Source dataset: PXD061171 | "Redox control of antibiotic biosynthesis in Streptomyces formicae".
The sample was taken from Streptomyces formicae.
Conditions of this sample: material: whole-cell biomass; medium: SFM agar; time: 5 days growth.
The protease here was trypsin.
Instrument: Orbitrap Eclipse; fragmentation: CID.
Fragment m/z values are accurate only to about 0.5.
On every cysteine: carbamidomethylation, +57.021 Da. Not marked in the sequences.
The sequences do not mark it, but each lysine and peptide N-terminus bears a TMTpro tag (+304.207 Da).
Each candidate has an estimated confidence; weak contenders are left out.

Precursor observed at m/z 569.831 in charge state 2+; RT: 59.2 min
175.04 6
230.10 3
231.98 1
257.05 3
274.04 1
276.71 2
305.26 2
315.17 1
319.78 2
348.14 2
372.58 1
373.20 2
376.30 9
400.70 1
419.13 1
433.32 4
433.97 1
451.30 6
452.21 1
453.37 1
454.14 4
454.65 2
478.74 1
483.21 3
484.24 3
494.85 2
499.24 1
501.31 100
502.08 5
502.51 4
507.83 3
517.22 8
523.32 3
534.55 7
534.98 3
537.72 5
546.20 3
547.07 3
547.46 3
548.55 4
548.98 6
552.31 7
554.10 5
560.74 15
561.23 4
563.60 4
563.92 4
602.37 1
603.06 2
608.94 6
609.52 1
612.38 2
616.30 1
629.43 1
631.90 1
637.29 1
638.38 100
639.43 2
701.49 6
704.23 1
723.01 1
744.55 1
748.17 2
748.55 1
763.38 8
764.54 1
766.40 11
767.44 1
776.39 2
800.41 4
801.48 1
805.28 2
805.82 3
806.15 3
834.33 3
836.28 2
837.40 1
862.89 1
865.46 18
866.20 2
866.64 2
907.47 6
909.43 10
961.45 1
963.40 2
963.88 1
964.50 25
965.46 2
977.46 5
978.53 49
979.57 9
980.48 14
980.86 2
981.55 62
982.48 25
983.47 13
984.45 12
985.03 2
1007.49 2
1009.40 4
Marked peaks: y1 (175.04), y2-NH3 (257.05), b1 (376.30), y4 (501.31), b2 (523.32), precursor-H2O^2+ (560.74), b3 (638.38), b3 iso1 (639.43), y6 (763.38), y6 iso1 (764.54), b4 (766.40), b4 iso1 (767.44), b5 (865.46), b6 (964.50), b6 iso1 (965.46)
What it could be:
* AFDQVVR: high
Mods: only the fixed ones; Elemental formula: C45[13C]7H84N12[15N]2O14; Backbone bonds with an ion: 6 of 6; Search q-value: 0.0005; Organism: Streptomyces formicae; Measured neutral mass: 1137.647 Da